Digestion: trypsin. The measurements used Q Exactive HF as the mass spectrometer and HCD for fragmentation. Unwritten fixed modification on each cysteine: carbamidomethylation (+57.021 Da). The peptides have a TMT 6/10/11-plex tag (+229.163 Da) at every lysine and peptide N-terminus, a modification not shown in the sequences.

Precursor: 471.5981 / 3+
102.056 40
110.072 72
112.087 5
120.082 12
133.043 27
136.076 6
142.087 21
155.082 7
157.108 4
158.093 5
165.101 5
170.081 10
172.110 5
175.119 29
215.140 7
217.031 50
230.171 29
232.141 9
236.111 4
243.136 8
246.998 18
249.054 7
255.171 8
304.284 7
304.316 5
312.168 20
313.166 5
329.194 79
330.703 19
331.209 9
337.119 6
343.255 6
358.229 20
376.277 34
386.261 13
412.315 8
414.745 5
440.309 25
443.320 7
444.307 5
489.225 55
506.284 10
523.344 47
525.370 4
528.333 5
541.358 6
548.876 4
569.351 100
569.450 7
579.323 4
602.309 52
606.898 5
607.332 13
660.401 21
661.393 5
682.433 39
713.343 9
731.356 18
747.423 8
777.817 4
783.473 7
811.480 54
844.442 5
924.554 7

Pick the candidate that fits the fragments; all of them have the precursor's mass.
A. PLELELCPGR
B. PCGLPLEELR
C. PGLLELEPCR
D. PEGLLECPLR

Choice A (PLELELCPGR).

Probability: 99%
Interpreted peaks: b3 = 569.351 | y3 = 329.194 | y4 = 489.225 | b5 = 811.480 | y5 = 602.309 | imm(E) = 102.056 | b4 = 682.433 | tag ion = 230.171 | y1 = 175.119 | imm(C(cam)) = 133.043 | b2 = 440.309 | y3-NH3 = 312.168 | y6 = 731.356 | y2 = 232.141 | y6-H2O = 713.343 | int(LE) = 243.136 | a2 = 412.315 | b6 = 924.554 | int(PG) = 155.082 | int(LE-CO) = 215.140 | a3 = 541.358 | y7 = 844.442 | imm(R-NH3) = 112.087 | y1-NH3 = 158.093 | y3++ = 165.101 | y1-H2O = 157.108